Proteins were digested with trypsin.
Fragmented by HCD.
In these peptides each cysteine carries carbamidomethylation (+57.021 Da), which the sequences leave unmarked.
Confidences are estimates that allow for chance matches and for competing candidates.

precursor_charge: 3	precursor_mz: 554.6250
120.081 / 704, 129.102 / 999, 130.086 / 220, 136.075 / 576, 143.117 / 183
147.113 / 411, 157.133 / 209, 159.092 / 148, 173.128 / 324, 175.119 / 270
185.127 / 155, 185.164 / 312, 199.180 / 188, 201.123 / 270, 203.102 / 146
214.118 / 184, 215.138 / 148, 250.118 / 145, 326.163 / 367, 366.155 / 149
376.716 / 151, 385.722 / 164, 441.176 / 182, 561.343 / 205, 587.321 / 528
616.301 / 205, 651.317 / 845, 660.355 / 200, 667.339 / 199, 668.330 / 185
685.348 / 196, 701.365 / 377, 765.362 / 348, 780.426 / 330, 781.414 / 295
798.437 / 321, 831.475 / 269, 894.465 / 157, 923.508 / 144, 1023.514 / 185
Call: QKELEGIVNPIM[Oxidation]M[Oxidation]K (good)
Modified residues: oxidation on M12 and oxidation on M13
Theoretical neutral mass: 1660.8528 Da
Precursor mass error: +0.2 ppm
Explained intensity: 56%
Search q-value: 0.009
Precursor neutral mass: 1660.853 Da
Residues whose order the peaks leave open: Q1-G6, P10-I11
Assignments:
120.081 / 704 (b2-H2O^2), 129.102 / 999 (y1-H2O), 130.086 / 220 (y1-NH3), 136.075 / 576 (unassigned), 143.117 / 183 (unassigned)
147.113 / 411 (y1), 157.133 / 209 (unassigned), 159.092 / 148 (unassigned), 173.128 / 324 (unassigned), 175.119 / 270 (unassigned)
185.127 / 155 (unassigned), 185.164 / 312 (unassigned), 199.180 / 188 (unassigned), 201.123 / 270 (unassigned), 203.102 / 146 (unassigned)
214.118 / 184 (unassigned), 215.138 / 148 (unassigned), 250.118 / 145 (unassigned), 326.163 / 367 (y5^2), 366.155 / 149 (unassigned)
376.716 / 151 (unassigned), 385.722 / 164 (unassigned), 441.176 / 182 (y3), 561.343 / 205 (unassigned), 587.321 / 528 (y5-CH4SO)
616.301 / 205 (unassigned), 651.317 / 845 (y5), 660.355 / 200 (unassigned), 667.339 / 199 (b6-H2O), 668.330 / 185 (b6-NH3)
685.348 / 196 (b6), 701.365 / 377 (y6-CH4SO), 765.362 / 348 (y6), 780.426 / 330 (b7-H2O), 781.414 / 295 (b7-NH3)
798.437 / 321 (b7), 831.475 / 269 (unassigned), 894.465 / 157 (unassigned), 923.508 / 144 (unassigned), 1023.514 / 185 (unassigned)